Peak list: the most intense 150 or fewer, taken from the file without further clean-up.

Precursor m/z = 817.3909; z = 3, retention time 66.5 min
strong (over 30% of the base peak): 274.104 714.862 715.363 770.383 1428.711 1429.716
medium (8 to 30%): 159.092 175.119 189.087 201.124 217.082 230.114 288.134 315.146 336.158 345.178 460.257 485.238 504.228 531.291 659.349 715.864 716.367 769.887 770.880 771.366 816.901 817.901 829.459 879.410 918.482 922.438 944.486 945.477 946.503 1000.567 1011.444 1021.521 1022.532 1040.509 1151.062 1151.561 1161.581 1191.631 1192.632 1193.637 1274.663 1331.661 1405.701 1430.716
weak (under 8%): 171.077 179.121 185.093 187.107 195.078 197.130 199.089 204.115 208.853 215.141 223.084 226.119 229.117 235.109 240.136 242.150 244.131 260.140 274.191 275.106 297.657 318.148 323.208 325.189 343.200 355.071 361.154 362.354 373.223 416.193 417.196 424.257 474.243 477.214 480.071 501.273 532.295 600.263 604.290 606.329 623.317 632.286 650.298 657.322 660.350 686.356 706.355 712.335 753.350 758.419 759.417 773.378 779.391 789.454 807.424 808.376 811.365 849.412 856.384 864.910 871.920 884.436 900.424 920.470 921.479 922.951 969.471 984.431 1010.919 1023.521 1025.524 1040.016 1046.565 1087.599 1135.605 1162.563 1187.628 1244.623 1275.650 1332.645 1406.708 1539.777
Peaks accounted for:
m/z 175.119: y1
m/z 373.223: y3
m/z 460.257: y4
m/z 531.291: y5
m/z 659.349: y6
m/z 758.419: y7
m/z 829.459: y8
m/z 944.486: y9
m/z 1244.623: y12
m/z 1331.661: y13
m/z 1428.711: y14
m/z 714.862: y14^2
m/z 871.920: y16^2
m/z 217.082: b2
m/z 274.104: b3
m/z 811.365: b15^2
m/z 657.322: y13-H2O^2
m/z 706.355: y14-NH3^2
m/z 769.887: y15-H2O^2
m/z 770.383: y15-NH3^2
m/z 189.087: a2
m/z 185.093: int(PS)
m/z 187.107: int(VS)
m/z 226.119: int(QP)
m/z 235.109: int(SF)
m/z 244.131: int(GK(+58.01))
m/z 260.140: int(TW-CO)
m/z 288.134: int(TW)
m/z 315.146: int(WQ)
m/z 318.148: int(SFT-H2O)
m/z 336.158: int(SFT)
m/z 416.193: int(TWQ)
m/z 485.238: int(PSGGK(+58.01))
m/z 600.263: int(PSGGK(+58.01)D)
m/z 159.092: Imm-W
m/z 275.106: b3 isotope
m/z 532.295: y5 isotope
m/z 660.350: y6 isotope
m/z 715.363: y14^2 isotope
m/z 715.864: y14^2 2nd isotope
m/z 716.367: y14^2 3rd isotope
m/z 759.417: y7 isotope
m/z 770.880: y15-NH3^2 isotope
m/z 1429.716: y14 isotope
m/z 1430.716: y14 2nd isotope
Matches:
1. SEGVSFTWQPSGGK(+58.01)DAVQASPTR | 70%

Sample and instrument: The specimen is from Sus scrofa. The sample: material: vocal fold; treatment: decellularized. Protease used: trypsin. The spectra were recorded on Orbitrap Fusion.